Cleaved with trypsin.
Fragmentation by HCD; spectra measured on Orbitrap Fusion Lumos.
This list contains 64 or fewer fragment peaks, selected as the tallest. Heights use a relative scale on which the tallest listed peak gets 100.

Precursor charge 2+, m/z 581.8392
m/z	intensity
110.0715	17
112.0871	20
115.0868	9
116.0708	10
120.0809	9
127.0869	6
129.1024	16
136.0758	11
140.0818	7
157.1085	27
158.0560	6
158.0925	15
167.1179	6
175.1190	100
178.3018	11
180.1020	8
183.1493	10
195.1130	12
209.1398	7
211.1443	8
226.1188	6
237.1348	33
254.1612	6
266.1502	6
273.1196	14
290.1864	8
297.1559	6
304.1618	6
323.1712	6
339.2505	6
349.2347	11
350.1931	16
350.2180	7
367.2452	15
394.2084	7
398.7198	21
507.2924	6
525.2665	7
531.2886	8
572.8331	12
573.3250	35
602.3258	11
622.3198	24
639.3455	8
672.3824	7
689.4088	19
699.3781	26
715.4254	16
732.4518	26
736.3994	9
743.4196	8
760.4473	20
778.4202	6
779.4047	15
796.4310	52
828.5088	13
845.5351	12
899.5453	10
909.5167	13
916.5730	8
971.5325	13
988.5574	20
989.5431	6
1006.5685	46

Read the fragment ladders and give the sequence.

The neutral mass calculated from the precursor m/z 581.8392 and charge 2+ is 1161.664 Da.

Reading the y ions from the C-terminus, with water plus a proton (19.018) as the start:
y1 175.1190: +156.1012 = R
y(n) 531.2886: +356.1696 = a gap, left open
y(n) 602.3258: +71.0372 = A
y(n) 699.3781: +97.0523 = P
y(n) 796.4310: +97.0529 = P
y(n) 909.5167: +113.0857 = L/I
y(n) 1006.5685: +97.0518 = P
Step from the last y ion to MH+: 156.10 = R

For the b series, read from the N-terminus and start from a proton (1.007):
b2 254.1612: +253.1539 = a mass that would fit P + R
b3 367.2452: +113.0840 = L/I
b(n) 689.4088: +322.1636 = a gap, left open
b(n) 760.4473: +71.0385 = A
b(n) 988.5574: +228.1101 = a mass that would fit D + L/I, or E + V, or M + P
Step from the final b ion to the whole peptide (MH+ - H2O): 156.10 = R

Given the precursor mass, the b ion at 689.4088 and the y ion at 531.2886 break bonds that are 57.02 apart: G

Putting the steps together: RPLPPAGA[228.1101 Da]R. This is not a full sequence. L is written for L/I.

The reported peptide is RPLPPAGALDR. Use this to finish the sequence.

LD weighs 228.111, for the gap of 228.1101.
The peptide's calculated mass is 1161.662 Da.

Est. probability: 99%
Identified fragments:
* 175.1190 = y1
* 531.2886 = y5
* 266.1502 = y5++
* 602.3258 = y6
* 699.3781 = y7
* 350.1931 = y7++
* 796.4310 = y8
* 398.7198 = y8++
* 909.5167 = y9
* 1006.5685 = y10
* 254.1612 = b2
* 367.2452 = b3
* 689.4088 = b7
* 760.4473 = b8
* 988.5574 = b10
* 157.1085 = y1-H2O
* 158.0925 = y1-NH3
* 273.1196 = y2-NH3
* 778.4202 = y8-H2O
* 779.4047 = y8-NH3
* 989.5431 = y10-NH3
* 237.1348 = b2-NH3
* 349.2347 = b3-H2O
* 350.2180 = b3-NH3
* 672.3824 = b7-NH3
* 743.4196 = b8-NH3
* 971.5325 = b10-NH3
* 339.2505 = a3
* 732.4518 = a8
* 572.8331 = prec-H2O++
* 573.3250 = prec-NH3++
* 167.1179 = internal PP-CO
* 183.1493 = internal PL-CO
* 195.1130 = internal PP
* 211.1443 = internal PL
* 226.1188 = internal PAG
* 297.1559 = internal PAGA
* 323.1712 = internal PPAG
* 394.2084 = internal PPAGA
* 507.2924 = internal PPAGAL
* 525.2665 = internal PAGALD
* 112.0871 = imm(R-NH3)